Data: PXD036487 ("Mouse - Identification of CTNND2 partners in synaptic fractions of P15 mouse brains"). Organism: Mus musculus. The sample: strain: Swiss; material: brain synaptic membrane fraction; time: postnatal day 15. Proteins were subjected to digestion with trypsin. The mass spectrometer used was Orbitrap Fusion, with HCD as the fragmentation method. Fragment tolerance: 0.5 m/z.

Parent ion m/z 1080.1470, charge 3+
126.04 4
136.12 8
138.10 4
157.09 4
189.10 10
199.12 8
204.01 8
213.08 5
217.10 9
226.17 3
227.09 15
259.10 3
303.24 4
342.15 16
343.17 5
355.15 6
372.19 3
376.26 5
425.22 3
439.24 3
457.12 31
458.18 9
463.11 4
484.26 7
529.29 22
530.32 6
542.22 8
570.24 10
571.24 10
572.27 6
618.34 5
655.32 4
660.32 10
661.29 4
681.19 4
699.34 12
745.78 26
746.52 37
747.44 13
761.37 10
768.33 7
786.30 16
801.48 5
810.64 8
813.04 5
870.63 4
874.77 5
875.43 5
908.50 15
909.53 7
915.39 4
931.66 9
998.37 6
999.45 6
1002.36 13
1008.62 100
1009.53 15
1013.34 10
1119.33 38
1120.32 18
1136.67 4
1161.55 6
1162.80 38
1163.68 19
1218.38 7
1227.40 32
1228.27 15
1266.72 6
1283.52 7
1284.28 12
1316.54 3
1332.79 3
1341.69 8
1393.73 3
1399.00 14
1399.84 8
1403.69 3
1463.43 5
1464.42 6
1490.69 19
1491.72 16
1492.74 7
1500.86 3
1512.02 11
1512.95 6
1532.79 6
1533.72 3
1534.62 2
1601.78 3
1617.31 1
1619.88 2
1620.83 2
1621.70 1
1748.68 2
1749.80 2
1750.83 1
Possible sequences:
1. SEPEDDIESPDYIEEPGAEEVFTMPERK | very strong
Modifications: none
Molecular formula: C139H208N32O55S
Calculated mass: 3237.4183 Da
Matched intensity: 57%
Bonds covered: 18 of 27
Protein match: NHS-like protein 2 (Nhsl2, B1AXH1)
Residues: 838-865
Observed mass: 3237.419 Da
Residues whose order the peaks leave open: S1-E2, P10-D11, I13-E14, G17-E19, E20-V21, P25-E26, R27-K28
Identified fragments: 1008.62 (y26+++), 1162.80 (y20++), 1119.33 (y19++), 746.52 (y19+++), 1227.40 (y21++), 745.78 (y13++ or b13++), 529.29 (y4), 1490.69 (y13), 786.30 (b7), 1491.72 (y13 iso1), 908.50 (y7), 1399.00 (y24++), 1002.36 (b9), 1512.02 (y26++), 761.37 (y6), 1013.34 (y17++), 189.10 (a2), 660.32 (y5), 931.66 (y16++), 217.10 (b2), 810.64 (y14++ or b14++), 199.12 (b2-H2O), 136.12 (immonium Y), 909.53 (y7 iso1), 1283.52 (y22++), 768.33 (b7-H2O), 530.32 (y4 iso1), 1463.43 (y25++), 661.29 (y5 iso1), 915.39 (b8), 1136.67 (y9), 303.24 (y2), 425.22 (b4-H2O), 1601.78 (y14-H2O), 1393.73 (y12), 1619.88 (y14), 1620.83 (y14 iso1), 1749.80 (b15 iso1), 1748.68 (b15)